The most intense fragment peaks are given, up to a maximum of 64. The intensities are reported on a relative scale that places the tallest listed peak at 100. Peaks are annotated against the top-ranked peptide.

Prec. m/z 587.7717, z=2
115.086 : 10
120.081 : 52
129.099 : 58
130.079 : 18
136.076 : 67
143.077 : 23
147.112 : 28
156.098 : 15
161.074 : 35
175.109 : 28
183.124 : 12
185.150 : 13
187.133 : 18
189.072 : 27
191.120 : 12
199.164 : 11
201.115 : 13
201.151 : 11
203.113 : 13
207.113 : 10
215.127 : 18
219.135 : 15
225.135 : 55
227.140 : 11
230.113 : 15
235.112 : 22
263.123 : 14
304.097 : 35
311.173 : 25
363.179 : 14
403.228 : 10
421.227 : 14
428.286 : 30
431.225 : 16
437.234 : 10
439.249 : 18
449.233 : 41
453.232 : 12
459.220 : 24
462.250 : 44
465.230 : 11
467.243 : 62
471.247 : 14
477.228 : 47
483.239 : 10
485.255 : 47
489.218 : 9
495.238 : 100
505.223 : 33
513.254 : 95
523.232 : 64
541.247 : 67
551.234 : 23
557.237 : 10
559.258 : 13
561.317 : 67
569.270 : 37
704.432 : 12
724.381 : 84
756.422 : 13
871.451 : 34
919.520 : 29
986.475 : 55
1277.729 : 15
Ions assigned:
363.18: y3
462.25: y4
561.32: y5
724.38: y6
871.45: y7
986.48: y8
559.26: y9++
189.07: b2
304.10: b3
161.07: a2
120.08: imm F
136.08: imm Y
Candidates, best first:
* GMDFYVVMGR (firm, 99%)
PTMs: none; Formula: C52H79N13O14S2; Monoisotopic mass: 1173.5311 Da; Backbone bonds with an ion: 7 of 9; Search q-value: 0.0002; Observed mass: 1173.529 Da; Cleavage: one end was not made by the enzyme; Order not fixed by the main ion series: M8-R10

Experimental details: The protease used was trypsin.